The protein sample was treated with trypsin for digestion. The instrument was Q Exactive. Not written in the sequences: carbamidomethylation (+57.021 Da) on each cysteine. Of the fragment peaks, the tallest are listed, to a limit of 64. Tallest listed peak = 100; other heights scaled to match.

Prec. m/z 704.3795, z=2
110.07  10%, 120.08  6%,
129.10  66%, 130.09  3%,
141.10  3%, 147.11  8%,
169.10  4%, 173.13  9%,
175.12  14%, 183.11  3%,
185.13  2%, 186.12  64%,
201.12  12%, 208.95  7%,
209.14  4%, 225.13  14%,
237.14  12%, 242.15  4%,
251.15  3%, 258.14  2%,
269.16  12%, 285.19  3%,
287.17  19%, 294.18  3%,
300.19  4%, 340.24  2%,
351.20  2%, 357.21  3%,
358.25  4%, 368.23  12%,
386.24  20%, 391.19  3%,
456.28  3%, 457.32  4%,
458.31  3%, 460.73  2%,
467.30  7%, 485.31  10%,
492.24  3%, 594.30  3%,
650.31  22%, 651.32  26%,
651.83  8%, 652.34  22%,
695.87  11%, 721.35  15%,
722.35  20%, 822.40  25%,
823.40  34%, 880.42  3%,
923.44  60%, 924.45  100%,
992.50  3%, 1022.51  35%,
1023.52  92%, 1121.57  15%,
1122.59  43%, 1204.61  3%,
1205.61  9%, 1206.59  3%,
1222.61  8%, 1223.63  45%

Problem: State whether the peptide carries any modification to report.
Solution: No, none.

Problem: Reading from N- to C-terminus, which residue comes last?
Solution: R (arginine).

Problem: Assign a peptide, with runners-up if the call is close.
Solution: GKTVVTTAGTTSER - very high, 99%

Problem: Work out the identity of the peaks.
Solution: 175.12 (y1), 391.19 (y3), 492.24 (y4), 650.31 (y6), 721.35 (y7), 822.40 (y8), 923.44 (y9), 1022.51 (y10), 1121.57 (y11), 186.12 (b2), 287.17 (b3), 386.24 (b4), 485.31 (b5), 1205.61 (y12-NH3), 169.10 (b2-NH3), 269.16 (b3-H2O), 368.23 (b4-H2O), 467.30 (b5-H2O), 358.25 (a4), 457.32 (a5), 695.87 (prec-NH3++), 300.19 (int TVV)

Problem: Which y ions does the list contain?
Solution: y1, y3, y4, y6, y7, y8, y9, y10 and y11.